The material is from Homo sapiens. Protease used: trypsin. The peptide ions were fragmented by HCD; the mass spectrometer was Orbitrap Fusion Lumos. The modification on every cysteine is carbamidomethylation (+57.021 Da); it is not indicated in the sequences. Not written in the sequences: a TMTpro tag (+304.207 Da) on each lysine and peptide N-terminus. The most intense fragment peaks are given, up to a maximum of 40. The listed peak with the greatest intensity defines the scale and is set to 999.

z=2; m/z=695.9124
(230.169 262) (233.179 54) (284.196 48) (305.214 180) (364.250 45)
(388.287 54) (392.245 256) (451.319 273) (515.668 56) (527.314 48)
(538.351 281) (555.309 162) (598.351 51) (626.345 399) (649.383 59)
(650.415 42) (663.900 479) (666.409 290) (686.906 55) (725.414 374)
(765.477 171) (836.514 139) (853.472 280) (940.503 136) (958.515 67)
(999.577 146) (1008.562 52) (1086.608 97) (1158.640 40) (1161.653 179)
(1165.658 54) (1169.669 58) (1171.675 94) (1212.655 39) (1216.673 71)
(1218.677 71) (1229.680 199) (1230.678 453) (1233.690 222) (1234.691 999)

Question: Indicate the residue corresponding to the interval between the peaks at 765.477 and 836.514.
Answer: Here the gap is 71.037, a match for alanine (A) with its residue mass of 71.037.

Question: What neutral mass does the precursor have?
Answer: Evaluating 2 × (m/z − 1.00728) gives 1389.810 Da.

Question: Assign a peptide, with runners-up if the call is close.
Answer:
#1 SYAVQSK | high

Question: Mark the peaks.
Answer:
ion	m/z
cleaved tag	305.21
a1	364.25
b1	392.25
y1	451.32
a2	527.31
y2	538.35
b2	555.31
a3	598.35
b3	626.35
y3-NH3	649.38
y3	666.41
precursor-H2O(2+)	686.91
b4	725.41
y4	765.48
y5	836.51
b5	853.47
b6	940.50
y6	999.58

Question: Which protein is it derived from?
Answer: Moesin (MSN, P26038), residues 127 to 133.

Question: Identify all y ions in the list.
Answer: y1, y2, y3, y4, y5 and y6.